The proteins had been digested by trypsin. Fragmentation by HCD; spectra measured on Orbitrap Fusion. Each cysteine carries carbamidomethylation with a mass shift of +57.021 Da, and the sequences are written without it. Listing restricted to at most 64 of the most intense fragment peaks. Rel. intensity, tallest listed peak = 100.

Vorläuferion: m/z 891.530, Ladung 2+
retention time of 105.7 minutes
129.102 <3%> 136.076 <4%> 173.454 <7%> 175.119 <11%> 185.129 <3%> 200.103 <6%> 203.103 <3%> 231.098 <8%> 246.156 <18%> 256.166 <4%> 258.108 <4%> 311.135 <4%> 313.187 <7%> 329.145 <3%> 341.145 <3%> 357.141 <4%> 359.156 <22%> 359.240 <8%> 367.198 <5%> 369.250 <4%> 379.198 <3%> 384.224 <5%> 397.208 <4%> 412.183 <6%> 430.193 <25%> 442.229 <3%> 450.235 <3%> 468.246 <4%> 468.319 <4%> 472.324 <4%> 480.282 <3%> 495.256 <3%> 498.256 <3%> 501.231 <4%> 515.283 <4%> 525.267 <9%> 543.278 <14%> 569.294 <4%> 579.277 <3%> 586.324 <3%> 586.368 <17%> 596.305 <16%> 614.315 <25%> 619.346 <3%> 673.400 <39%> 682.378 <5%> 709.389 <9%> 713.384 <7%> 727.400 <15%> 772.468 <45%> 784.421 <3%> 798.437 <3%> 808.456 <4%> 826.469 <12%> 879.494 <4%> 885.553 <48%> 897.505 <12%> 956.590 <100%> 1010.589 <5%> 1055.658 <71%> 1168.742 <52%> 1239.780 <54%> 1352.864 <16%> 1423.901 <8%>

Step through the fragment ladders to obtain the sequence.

The precursor m/z of 891.530 at charge 2+ translates to a neutral mass of 1781.045 Da.

Starting from water plus a proton (19.018), the y series reads from the C-terminus:
y1 175.119: +156.101 = R
y2 246.156: +71.037 = A
y3 359.240: +113.084 = L/I
y4 472.324: +113.084 = L/I
y5 586.368: +114.044 = N
y6 673.400: +87.032 = S
y7 772.468: +99.068 = V
y8 885.553: +113.085 = L/I
y9 956.590: +71.037 = A
y10 1055.658: +99.068 = V
y11 1168.742: +113.084 = L/I
y12 1239.780: +71.038 = A
y13 1352.864: +113.084 = L/I
y14 1423.901: +71.037 = A
Step from the final y ion to the whole peptide (MH+): 358.15 = residues not identified by this step

b series, N-terminal residue first, counted from a proton (1.007):
b2 231.098: +230.091 = a gap (could be E + T, or M + V, in either order)
b3 359.156: +128.058 = Q
b4 430.193: +71.037 = A
b5 543.278: +113.085 = L/I
b6 614.315: +71.037 = A
b7 727.400: +113.085 = L/I
b8 826.469: +99.069 = V
b9 897.505: +71.036 = A
b10 1010.589: +113.084 = L/I

Reading, N- to C-terminus: {230.091}QALALVALVSNLLAR (unresolved stretches are given as masses). I and L are not distinguished.

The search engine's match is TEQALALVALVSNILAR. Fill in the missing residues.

Gap 230.091 -> TE (230.090)
The peptide's calculated mass is 1781.041 Da.

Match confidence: near certain
Fragment assignments: 175.119 y1+, 246.156 y2+, 359.240 y3+, 472.324 y4+, 586.368 y5+, 673.400 y6+, 772.468 y7+, 885.553 y8+, 956.590 y9+, 1055.658 y10+, 1168.742 y11+, 1239.780 y12+, 1352.864 y13+, 1423.901 y14+, 231.098 b2+, 359.156 b3+, 430.193 b4+, 543.278 b5+, 614.315 b6+, 727.400 b7+, 826.469 b8+, 897.505 b9+, 1010.589 b10+, 341.145 b3-H2O+, 412.183 b4-H2O+, 525.267 b5-H2O+, 596.305 b6-H2O+, 709.389 b7-H2O+, 808.456 b8-H2O+, 879.494 b9-H2O+, 203.103 a2+, 515.283 a5+, 586.324 a6+, 185.129 internal AL, 200.103 internal QA, 256.166 internal ALA, 258.108 internal EQ, 311.135 internal EQA-H2O, 313.187 internal QAL, 329.145 internal EQA, 369.250 internal ALAL, 384.224 internal QALA, 442.229 internal EQAL